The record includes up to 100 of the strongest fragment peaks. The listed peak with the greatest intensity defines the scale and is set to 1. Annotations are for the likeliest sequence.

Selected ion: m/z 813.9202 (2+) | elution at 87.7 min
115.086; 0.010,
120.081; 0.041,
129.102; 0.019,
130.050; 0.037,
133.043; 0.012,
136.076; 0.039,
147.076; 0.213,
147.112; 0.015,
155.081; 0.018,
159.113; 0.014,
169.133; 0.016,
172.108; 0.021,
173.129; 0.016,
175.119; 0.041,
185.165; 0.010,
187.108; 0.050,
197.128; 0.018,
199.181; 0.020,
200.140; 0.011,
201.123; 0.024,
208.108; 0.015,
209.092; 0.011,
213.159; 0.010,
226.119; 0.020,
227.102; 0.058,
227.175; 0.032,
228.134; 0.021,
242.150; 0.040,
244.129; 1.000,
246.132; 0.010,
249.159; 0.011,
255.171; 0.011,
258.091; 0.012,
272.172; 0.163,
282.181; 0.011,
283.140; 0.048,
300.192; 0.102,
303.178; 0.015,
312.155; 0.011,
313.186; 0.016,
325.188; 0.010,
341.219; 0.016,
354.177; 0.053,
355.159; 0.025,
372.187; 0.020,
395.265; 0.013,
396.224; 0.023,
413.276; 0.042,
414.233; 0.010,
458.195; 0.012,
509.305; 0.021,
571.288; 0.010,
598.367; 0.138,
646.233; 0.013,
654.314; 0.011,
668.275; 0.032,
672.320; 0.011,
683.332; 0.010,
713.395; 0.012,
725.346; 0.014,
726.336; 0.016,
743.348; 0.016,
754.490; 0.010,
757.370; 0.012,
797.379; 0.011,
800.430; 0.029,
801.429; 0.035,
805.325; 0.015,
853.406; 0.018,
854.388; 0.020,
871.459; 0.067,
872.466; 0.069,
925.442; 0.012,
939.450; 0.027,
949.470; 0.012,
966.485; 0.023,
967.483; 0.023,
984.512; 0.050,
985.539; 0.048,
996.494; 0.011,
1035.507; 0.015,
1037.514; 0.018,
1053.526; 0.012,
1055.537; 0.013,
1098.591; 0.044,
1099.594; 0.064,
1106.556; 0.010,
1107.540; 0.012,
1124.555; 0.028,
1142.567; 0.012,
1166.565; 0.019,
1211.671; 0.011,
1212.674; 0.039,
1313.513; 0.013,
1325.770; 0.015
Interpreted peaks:
147.08: y1 +Q
244.13: y2 +P
372.19: y3 +Q
242.15: b3 +AGI
313.19: b4 +A
414.23: b5 +T
757.37: b8 +LDD
1055.54: b11 +NLA
1142.57: b12 +S
130.05: y1-NH3
226.12: y2-H2O
227.10: y2-NH3
354.18: y3-H2O
355.16: y3-NH3
396.22: b5-H2O
509.31: b6-H2O
853.41: b9-H2O
854.39: b9-NH3
966.49: b10-H2O
1124.56: b12-H2O
173.13: int SI-CO
200.14: int NL-CO
201.12: int SI
228.13: int NL
967.48: b10-H2O isotope
Ranking:
#1 AGIATLDDNLASIQPQ, 50%
#2 AGIATLDDNLASLQPQ, 50%
The I/L forms fit the peaks equally well.
Neutral mass: 1625.826 Da

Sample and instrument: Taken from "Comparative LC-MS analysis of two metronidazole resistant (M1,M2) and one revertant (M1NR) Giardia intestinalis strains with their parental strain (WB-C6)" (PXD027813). The sample derives from Giardia lamblia ATCC 50803. Protein digestion was performed with trypsin. Instrument used: Q Exactive Plus. Fragmentation used: HCD.